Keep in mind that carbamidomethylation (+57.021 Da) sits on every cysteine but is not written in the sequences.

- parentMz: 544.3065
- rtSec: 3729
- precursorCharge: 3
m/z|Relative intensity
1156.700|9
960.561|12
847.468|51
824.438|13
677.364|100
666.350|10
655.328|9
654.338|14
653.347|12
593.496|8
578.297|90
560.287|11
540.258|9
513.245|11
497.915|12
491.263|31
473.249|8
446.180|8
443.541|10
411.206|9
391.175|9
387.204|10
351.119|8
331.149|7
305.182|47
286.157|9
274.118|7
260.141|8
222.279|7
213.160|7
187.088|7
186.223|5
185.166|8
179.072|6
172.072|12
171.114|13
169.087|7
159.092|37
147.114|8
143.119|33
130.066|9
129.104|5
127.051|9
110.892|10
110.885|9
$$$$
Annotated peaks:
147.11	y1 +K
305.18	y3 +GT
491.26	y4 +W
578.30	y5 +S
677.36	y6 +V
847.47	y8 +GI
960.56	y9 +I
172.07	b2 +GN
129.10	y1-H2O
473.25	y4-H2O
560.29	y5-H2O
540.26	b5-H2O
653.35	b6-H2O
654.34	b6-NH3
824.44	b8-NH3
143.12	int. IG-CO
171.11	int. IG
185.17	int. VL-CO
213.16	int. VL
274.12	int. SW
286.16	int. WV
387.20	int. TWV
159.09	Imm-W
Proposed sequence: GNTWVLIGIVSWGTK
Est. probability: 99%
Formula: C77H119N19O20; Protein match: Chymotrypsin-like protease CTRL-1 (CTRL, P40313); Protein's organism: Homo sapiens; Stretches of unproven order: G1-N2, T3-L6, G8-I9, G13-T14

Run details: Organism: Homo sapiens. Digestion: trypsin. Which fragmentation method? HCD.